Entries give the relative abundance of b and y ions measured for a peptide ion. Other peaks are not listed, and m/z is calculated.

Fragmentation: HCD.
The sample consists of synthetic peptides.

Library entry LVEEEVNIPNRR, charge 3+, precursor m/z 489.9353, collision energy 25
213.160 [10] = b2
434.759 [2] = y7(2+)
499.281 [4] = y8(2+)
563.802 [12] = y9(2+)
628.323 [100] = y10(2+)
677.857 [17] = y11(2+)

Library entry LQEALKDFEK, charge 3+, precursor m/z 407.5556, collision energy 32
147.113 [100] = y1
242.150 [33] = b2
276.155 [29] = y2
333.676 [9] = y5(2+)
371.193 [10] = b3
390.219 [19] = y6(2+)
423.224 [65] = y3
425.737 [30] = y7(2+)
442.230 [7] = b4
490.258 [14] = y8(2+)
537.777 [1] = b9(2+)
538.251 [97] = y4
554.288 [9] = y9(2+)
666.346 [84] = y5
779.430 [32] = y6
850.467 [41] = y7
979.509 [9] = y8

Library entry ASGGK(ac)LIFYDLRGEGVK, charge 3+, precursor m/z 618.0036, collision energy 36
147.113 [30] = y1
159.076 [16] = b2
246.181 [4] = y2
303.203 [12] = y3
379.730 [27] = y7(2+)
443.225 [4] = b5
489.267 [3] = y5
518.775 [19] = y9(2+)
556.309 [3] = b6
592.309 [81] = y10(2+)
648.851 [73] = y11(2+)
705.393 [58] = y12(2+)
758.452 [50] = y7
790.446 [3] = y13(2+)
818.956 [4] = y14(2+)
847.467 [14] = y15(2+)
873.479 [29] = y8
1036.542 [55] = y9
1183.611 [100] = y10
1296.695 [36] = y11
1409.779 [14] = y12

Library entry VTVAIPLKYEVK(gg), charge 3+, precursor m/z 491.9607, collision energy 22
201.123 [42] = b2
261.156 [20] = y1
300.192 [2] = b3
360.224 [7] = y2
371.229 [10] = b4
484.313 [8] = b5
489.267 [1] = y3
495.785 [100] = y7(2+)
552.327 [24] = y8(2+)
557.829 [2] = b10(2+)
581.366 [2] = b6
587.845 [12] = y9(2+)
637.379 [54] = y10(2+)
652.330 [3] = y4
687.903 [26] = y11(2+)
780.425 [3] = y5
893.509 [2] = y6
990.562 [52] = y7
1103.646 [2] = y8
1114.651 [4] = b10
1174.683 [2] = y9

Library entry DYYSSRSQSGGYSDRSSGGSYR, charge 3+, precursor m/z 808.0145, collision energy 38
175.119 [89] = y1
279.098 [50] = b2
338.182 [7] = y2
435.215 [100] = y8(2+)
442.161 [11] = b3
492.728 [7] = y9(2+)
536.244 [4] = y10(2+)
539.257 [18] = y5
626.289 [32] = y6
674.797 [18] = y13(2+)
713.321 [54] = y7
718.313 [21] = y14(2+)
772.326 [11] = b6
782.343 [21] = y15(2+)
825.859 [50] = y16(2+)
855.361 [11] = b15(2+)
869.422 [7] = y8
942.393 [4] = b17(2+)
987.417 [7] = b8
999.415 [7] = b19(2+)
1042.931 [18] = b20(2+)
1188.492 [14] = b11

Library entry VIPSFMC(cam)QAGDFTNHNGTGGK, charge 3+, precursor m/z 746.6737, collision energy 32
147.113 [44] = y1
204.134 [10] = y2
213.160 [62] = b2
261.156 [37] = y3
335.667 [13] = y7(2+)
362.203 [18] = y4
392.688 [9] = y8(2+)
419.225 [38] = y5
443.212 [12] = y9(2+)
516.747 [43] = y10(2+)
533.268 [65] = y6
574.260 [12] = y11(2+)
602.771 [29] = y12(2+)
638.289 [57] = y13(2+)
670.327 [57] = y7
702.319 [28] = y14(2+)
782.334 [90] = y15(2+)
784.370 [49] = y8
847.854 [62] = y16(2+)
885.417 [32] = y9
921.388 [32] = y17(2+)
964.904 [68] = y18(2+)
1013.431 [100] = y19(2+)
1032.486 [65] = y10
1147.513 [31] = y11
1204.534 [84] = y12
1275.571 [82] = y13
1403.630 [12] = y14
1563.661 [12] = y15
1694.701 [6] = y16

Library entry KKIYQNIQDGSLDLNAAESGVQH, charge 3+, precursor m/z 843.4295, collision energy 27
129.102 [13] = b2(2+)
156.077 [42] = y1
257.197 [7] = b2
284.135 [17] = y2
370.281 [10] = b3
383.204 [7] = y3
440.225 [17] = y4
508.798 [4] = b8(2+)
527.257 [45] = y5
533.345 [6] = b4
566.311 [15] = b9(2+)
594.822 [6] = b10(2+)
627.310 [3] = y12(2+)
638.338 [23] = b11(2+)
656.300 [39] = y6
661.403 [11] = b5
694.880 [18] = b12(2+)
727.337 [86] = y7
752.394 [100] = b13(2+)
775.446 [6] = b6
798.374 [52] = y8
808.936 [38] = b14(2+)
820.879 [4] = y16(2+)
865.957 [30] = b15(2+)
888.530 [18] = b7
901.476 [34] = b16(2+)
912.417 [75] = y9
936.994 [8] = b17(2+)
1001.516 [7] = b18(2+)
1025.501 [27] = y10
1131.616 [11] = b9
1140.528 [28] = y11
1253.612 [4] = y12

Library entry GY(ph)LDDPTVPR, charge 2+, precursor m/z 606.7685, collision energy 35
175.119 [15] = y1
272.172 [34] = y2
301.058 [61] = b2
371.240 [3] = y3
414.142 [7] = b3
472.288 [3] = y4
569.341 [100] = y5
684.367 [11] = y6
799.394 [16] = y7
912.479 [14] = y8

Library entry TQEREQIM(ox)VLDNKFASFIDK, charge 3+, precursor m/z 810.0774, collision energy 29
147.113 [53] = y1
230.114 [9] = b2
262.140 [100] = y2
375.224 [16] = y3
386.683 [9] = b6(2+)
443.225 [33] = b7(2+)
478.266 [15] = y8(2+)
516.743 [96] = b8(2+)
535.287 [37] = y9(2+)
566.277 [41] = b9(2+)
592.801 [9] = y10(2+)
609.324 [23] = y5
649.343 [13] = y11(2+)
680.361 [31] = y6
737.354 [7] = b12(2+)
772.358 [57] = b6
827.430 [98] = y7
874.935 [22] = b14(2+)
885.442 [51] = b7
953.970 [12] = b16(2+)
955.525 [13] = y8
1032.478 [43] = b8
1069.568 [28] = y9
1131.546 [52] = b9
1141.560 [31] = b19(2+)
1184.595 [60] = y10
1244.630 [29] = b10
1297.679 [34] = y11
1359.657 [36] = b11